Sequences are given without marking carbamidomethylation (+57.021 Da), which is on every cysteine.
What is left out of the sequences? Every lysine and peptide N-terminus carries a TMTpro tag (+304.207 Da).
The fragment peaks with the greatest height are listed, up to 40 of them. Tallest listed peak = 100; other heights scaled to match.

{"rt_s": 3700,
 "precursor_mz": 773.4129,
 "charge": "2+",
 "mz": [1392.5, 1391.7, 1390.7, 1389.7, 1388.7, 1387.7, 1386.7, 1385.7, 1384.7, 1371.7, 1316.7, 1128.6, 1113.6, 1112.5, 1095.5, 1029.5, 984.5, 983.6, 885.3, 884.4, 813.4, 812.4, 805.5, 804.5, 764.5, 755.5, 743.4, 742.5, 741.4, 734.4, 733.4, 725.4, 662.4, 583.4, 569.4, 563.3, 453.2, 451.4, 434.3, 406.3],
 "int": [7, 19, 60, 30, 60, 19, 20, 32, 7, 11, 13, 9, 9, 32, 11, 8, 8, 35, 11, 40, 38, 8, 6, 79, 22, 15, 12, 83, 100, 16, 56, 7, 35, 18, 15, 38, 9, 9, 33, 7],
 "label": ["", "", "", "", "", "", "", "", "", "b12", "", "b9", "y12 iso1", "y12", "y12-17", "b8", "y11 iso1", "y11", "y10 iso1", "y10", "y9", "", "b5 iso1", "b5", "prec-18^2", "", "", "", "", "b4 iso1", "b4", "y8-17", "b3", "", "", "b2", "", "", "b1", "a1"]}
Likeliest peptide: EEVAAPGAVGGER
How sure: 0.99
Mods: only the fixed ones; Precursor mass error: -0.4 ppm; From protein: Protein FAM83H (FAM83H, Q6ZRV2); Protein's organism: Homo sapiens; Stretches of unproven order: P6-A8, G10-E12

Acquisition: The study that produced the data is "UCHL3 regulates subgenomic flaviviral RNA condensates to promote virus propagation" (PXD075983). Species sampled: Homo sapiens. The digesting enzyme was trypsin. For these measurements the instrument was Q Exactive HF and fragmentation was done by CID. MS2 resolution: low (0.5 m/z tolerance).